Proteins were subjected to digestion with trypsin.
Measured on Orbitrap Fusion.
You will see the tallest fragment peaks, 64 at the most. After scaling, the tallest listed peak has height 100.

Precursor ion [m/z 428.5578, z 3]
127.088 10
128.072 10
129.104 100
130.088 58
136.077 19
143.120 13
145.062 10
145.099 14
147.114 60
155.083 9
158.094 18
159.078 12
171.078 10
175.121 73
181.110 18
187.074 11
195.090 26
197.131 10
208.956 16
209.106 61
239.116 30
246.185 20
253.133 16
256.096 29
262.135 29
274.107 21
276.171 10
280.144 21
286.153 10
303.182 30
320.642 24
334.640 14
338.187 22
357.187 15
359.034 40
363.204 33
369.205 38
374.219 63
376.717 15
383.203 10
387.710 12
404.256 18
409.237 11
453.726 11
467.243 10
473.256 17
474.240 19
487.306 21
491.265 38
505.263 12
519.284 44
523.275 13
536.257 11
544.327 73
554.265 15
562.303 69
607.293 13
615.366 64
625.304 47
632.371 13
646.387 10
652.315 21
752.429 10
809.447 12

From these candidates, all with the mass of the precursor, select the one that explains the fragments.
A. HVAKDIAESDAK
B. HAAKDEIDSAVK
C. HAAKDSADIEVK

The answer is HAAKDEIDSAVK, option B. Looking at matched b and y ions, we get 1 for A, 10 for B and 5 for C.

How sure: secure, 99%
Assignments: 147.114 is y1; 246.185 is y2; 404.256 is y4; 519.284 is y5; 632.371 is y6; 209.106 is b2; 280.144 is b3; 262.135 is b5^2+; 652.315 is b6; 383.203 is b7^2+; 129.104 is y1-H2O; 130.088 is y1-NH3; 505.263 is b5-H2O; 253.133 is b5-H2O^2+; 181.110 is a2; 256.096 is int DSA-H2O; 274.107 is int DSA
Further peaks fit a co-eluting peptide: THVSEAVAQSTR [z=3] - 175.121 is y1; 239.116 is b2; 276.171 is y2; 338.187 is b3; 363.204 is y3; 491.265 is y4; 554.265 is b5; 562.303 is y5; 625.304 is b6